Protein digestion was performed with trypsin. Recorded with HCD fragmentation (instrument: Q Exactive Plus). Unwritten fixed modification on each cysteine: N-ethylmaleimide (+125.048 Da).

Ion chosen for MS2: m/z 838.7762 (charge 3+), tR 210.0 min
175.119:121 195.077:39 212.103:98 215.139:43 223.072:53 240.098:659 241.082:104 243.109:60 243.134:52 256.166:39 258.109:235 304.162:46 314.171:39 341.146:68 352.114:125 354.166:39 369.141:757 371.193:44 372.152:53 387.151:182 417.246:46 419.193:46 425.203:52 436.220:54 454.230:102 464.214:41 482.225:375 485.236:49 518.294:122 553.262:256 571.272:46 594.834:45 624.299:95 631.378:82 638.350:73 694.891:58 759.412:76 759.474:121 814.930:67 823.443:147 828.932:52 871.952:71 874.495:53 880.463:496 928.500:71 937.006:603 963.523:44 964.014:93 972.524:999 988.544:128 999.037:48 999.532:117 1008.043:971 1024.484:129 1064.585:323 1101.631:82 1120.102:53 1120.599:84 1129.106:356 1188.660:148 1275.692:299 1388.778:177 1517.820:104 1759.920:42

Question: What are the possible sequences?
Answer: EQELAALNQELSSLNDKLTLER 0.99

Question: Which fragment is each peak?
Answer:
175.119  y(1)
215.139  internal-LT
240.098  b(2)-H2O
241.082  b(2)-NH3
243.109  internal-NQ
243.134  internal-EL
256.166  internal-LAA
258.109  b(2)
304.162  y(2)
314.171  internal-ELA
369.141  b(3)-H2O
371.193  internal-QEL
372.152  internal-NQE
387.151  b(3)
417.246  y(3)
482.225  b(4)-H2O
485.236  internal-LNQE
518.294  y(4)
553.262  b(5)-H2O
571.272  b(5)
594.834  y(10)²⁺
624.299  b(6)-H2O
631.378  y(5)
638.350  y(11)²⁺
694.891  y(12)²⁺
759.412  y(13)²⁺
759.474  y(6)
814.930  y(14)-NH3²⁺
823.443  y(14)²⁺
871.952  y(15)-NH3²⁺
874.495  y(7)
880.463  y(15)²⁺
928.500  y(16)-NH3²⁺
937.006  y(16)²⁺
963.523  y(17)-H2O²⁺
964.014  y(17)-NH3²⁺
972.524  y(17)²⁺
988.544  y(8)
999.037  y(18)-H2O²⁺
999.532  y(18)-NH3²⁺
1008.043  y(18)²⁺
1064.585  y(19)²⁺
1101.631  y(9)
1120.102  y(20)-H2O²⁺
1120.599  y(20)-NH3²⁺
1129.106  y(20)²⁺
1188.660  y(10)
1275.692  y(11)
1388.778  y(12)
1517.820  y(13)
1759.920  y(15)